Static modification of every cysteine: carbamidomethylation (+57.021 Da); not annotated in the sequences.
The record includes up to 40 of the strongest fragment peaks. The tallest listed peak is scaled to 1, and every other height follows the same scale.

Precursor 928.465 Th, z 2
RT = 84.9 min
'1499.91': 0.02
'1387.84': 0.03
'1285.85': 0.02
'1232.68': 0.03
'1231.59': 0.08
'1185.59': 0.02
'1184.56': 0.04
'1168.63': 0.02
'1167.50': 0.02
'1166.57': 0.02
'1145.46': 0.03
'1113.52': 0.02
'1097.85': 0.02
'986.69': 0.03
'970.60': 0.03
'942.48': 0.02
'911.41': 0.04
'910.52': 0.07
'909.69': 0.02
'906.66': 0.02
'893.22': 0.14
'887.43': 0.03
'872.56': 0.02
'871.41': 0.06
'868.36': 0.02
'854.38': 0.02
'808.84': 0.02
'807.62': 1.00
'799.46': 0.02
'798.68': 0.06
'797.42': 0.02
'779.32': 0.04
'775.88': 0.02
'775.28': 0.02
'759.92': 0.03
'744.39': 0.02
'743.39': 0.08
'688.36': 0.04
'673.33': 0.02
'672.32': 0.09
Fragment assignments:
- 672.32: y5
- 673.33: y5 13C
- 743.39: y6
- 744.39: y6 13C
- 807.62: y14^2+
- 854.38: y7-NH3
- 868.36: b8-H2O
- 871.41: y7
- 872.56: y7 13C
- 970.60: y8
- 1113.52: b10
- 1166.57: b11-H2O
- 1184.56: b11
- 1185.59: b11 13C
- 1231.59: y10
- 1232.68: y10 13C
Best hit: EIPEGVNM[Oxidation]VQAPEIWK
Certainty: probable, 90%
Also possible: -
Chemical formula: C83H130N20O26S
Calculated mass: 1854.9186 Da
Matched intensity: 66%
Backbone bonds with an ion: 6 of 15
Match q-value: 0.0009
Protein: Major intracellular serine protease (HNR31_003402, A0A7V9Z9R1)
Position in protein: 21-36
Species: Thermaerobacillus caldiproteolyticus
Measured neutral mass: 1854.915 Da
Stretches of unproven order: E1-I2, P3-V6, N7-M8, P12-K16

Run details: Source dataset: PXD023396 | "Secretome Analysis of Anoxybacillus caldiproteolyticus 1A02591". The biological source of the sample is Thermaerobacillus caldiproteolyticus. The sample: strain: 1A02591; material: culture supernatant (secretome); medium: casein medium (0.3% casein, 0.2% yeast extract, artificial seawater, pH 7.5); time: 12 h growth at 55°C; extract: TCA/acetone precipitated proteins, trypsin digest; genome: JAEILW000000000. Protease used: trypsin. Acquisition: CID on LTQ Orbitrap Elite. The fragment scans are low resolution (about ±0.5 m/z).